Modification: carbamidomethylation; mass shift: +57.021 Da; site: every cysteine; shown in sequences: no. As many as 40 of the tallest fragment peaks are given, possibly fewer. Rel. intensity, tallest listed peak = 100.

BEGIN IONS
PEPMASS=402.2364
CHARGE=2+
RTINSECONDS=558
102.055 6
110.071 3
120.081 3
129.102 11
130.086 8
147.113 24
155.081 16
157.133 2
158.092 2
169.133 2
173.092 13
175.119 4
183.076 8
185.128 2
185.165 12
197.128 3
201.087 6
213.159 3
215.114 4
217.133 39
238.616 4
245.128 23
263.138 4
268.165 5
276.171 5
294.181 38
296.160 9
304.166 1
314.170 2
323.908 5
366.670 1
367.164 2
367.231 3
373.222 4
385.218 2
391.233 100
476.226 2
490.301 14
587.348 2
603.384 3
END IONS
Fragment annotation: {"147.11": "y1", "294.18": "y2", "391.23": "y3", "490.30": "y4", "603.38": "y5", "201.09": "b2", "314.17": "b3", "129.10": "y1-H2O", "130.09": "y1-NH3", "276.17": "y2-H2O", "373.22": "y3-H2O", "183.08": "b2-H2O", "296.16": "b3-H2O", "102.06": "a1", "173.09": "a2", "157.13": "int AL-CO", "169.13": "int VP-CO", "185.13": "int AL", "185.17": "int LV-CO", "197.13": "int VP", "213.16": "int LV", "217.13": "int PF-CO", "245.13": "int PF", "120.08": "F immonium"}
Top candidate: EALVPFK
Confidence: 0.99
Modifications: none
Formula: C39H62N8O10
Theoretical neutral mass: 802.4589 Da
Error: -0.8 ppm
Share of listed intensity explained: 85%
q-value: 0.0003
Measured neutral mass: 802.458 Da
Order not fixed by the main ion series: E1-A2

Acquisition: Peptides were produced with trypsin as the protease. Spectra from Orbitrap Fusion Lumos.